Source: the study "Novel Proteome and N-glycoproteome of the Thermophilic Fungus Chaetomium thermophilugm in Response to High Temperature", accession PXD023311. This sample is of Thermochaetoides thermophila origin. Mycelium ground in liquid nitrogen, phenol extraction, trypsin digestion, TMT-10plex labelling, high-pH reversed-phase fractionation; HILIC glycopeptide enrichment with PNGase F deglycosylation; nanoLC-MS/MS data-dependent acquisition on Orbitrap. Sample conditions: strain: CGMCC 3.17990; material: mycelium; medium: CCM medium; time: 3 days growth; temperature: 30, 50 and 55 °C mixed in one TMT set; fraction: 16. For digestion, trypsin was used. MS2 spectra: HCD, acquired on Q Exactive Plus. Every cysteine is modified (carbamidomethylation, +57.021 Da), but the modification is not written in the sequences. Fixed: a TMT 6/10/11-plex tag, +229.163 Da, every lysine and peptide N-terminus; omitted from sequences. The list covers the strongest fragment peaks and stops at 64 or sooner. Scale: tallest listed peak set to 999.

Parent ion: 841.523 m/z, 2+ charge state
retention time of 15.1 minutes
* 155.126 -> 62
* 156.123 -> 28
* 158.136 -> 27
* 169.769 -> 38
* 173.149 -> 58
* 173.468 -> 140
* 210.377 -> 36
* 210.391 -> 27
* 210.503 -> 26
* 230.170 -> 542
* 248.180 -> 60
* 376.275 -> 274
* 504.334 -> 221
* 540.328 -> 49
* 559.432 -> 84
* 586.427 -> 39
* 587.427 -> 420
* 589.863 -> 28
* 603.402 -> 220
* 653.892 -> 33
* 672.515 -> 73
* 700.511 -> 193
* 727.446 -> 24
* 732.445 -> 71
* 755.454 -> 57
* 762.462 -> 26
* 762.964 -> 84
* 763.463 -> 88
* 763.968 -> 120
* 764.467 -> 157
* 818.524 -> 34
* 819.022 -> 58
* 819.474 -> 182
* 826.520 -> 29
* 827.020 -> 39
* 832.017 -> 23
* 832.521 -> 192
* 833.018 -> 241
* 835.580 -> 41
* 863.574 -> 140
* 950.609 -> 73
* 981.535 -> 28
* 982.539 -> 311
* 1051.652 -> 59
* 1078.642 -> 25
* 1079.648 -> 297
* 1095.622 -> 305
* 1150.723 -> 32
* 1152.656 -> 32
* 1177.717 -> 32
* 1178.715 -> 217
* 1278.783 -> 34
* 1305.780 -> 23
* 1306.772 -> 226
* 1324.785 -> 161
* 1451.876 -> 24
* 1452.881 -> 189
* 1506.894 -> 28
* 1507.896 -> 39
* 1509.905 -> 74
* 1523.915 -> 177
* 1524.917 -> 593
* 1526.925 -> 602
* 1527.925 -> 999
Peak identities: 376.275 is y1 +K, 504.334 is y2 +Q, 603.402 is y3 +V, 732.445 is y4 +E, 819.474 is y5 +S, 982.539 is y6 +Y, 1095.622 is y7 +I, 587.427 is b1 +K, 700.511 is b2 +I, 863.574 is b3 +Y, 950.609 is b4 +S, 1079.648 is b5 +E, 540.328 is b5^2, 1178.715 is b6 +V, 589.863 is b6^2, 1306.772 is b7 +Q, 653.892 is b7^2, 559.432 is a1, 672.515 is a2, 835.580 is a3, 1051.652 is a5, 1150.723 is a6, 1278.783 is a7, 832.521 is precursor-18^2, 833.018 is precursor-17^2, 230.170 is cleaved tag
Call: KIYSEVQK, 0.99
Modifications: only the fixed ones
Matched intensity: 51%
Backbone bonds with an ion: 7 of 7
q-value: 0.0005
Protein: Putative curved DNA-binding protein (CTHT_0023380, G0S4S7)
Taxon: Chaetomium thermophilum
Order not shown by the fragments: none